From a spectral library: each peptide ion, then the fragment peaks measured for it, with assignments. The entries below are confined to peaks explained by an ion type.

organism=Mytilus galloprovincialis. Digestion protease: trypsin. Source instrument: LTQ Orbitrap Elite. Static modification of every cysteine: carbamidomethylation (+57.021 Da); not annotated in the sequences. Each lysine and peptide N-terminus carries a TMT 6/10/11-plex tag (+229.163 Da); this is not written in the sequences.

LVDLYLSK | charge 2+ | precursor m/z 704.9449
* 136.0755/0.085 (imm Y)
* 230.1701/1.000 (whole tag)
* 315.2589/0.245 (a1+)
* 328.1861/0.062 (VDL internal)
* 343.2542/0.379 (b1+)
* 376.2753/0.147 (y1+)
* 414.3270/0.052 (a2+)
* 442.3224/0.165 (b2+)
* 463.3075/0.319 (y2+)
* 491.2489/0.028 (VDLY internal)
* 557.3491/0.852 (b3+)
* 576.3911/0.262 (y3+)
* 642.4374/0.056 (a4+)
* 670.4331/0.422 (b4+)
* 739.4561/0.244 (y4+)
* 805.4968/0.099 (a5+)
* 833.4974/0.357 (b5+)
* 852.5380/0.274 (y5+)
* 918.5848/0.029 (a6+)
* 946.5828/0.093 (b6+)
* 967.5645/0.246 (y6+)
* 1066.6318/0.266 (y7+)
Confidence: confident, 99%

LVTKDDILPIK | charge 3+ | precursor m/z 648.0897
* 230.1703/1.000 (whole tag)
* 315.2598/0.237 (a1+)
* 343.2544/0.298 (b1+)
* 376.2753/0.428 (y1+)
* 414.3290/0.053 (a2+)
* 442.3228/0.131 (b2+)
* 489.3594/0.111 (y2+)
* 543.3705/0.102 (b3+)
* 565.8444/0.070 (b6++)
* 586.4131/0.727 (y3+)
* 689.3676/0.057 (TKDD internal)
* 699.4935/0.165 (y4+)
* 812.5807/0.105 (y5+)
* 1130.6827/0.298 (b6+)
* 1243.7574/0.109 (b7+)
* 1356.8521/0.088 (b8+)
Confidence: confident, 99%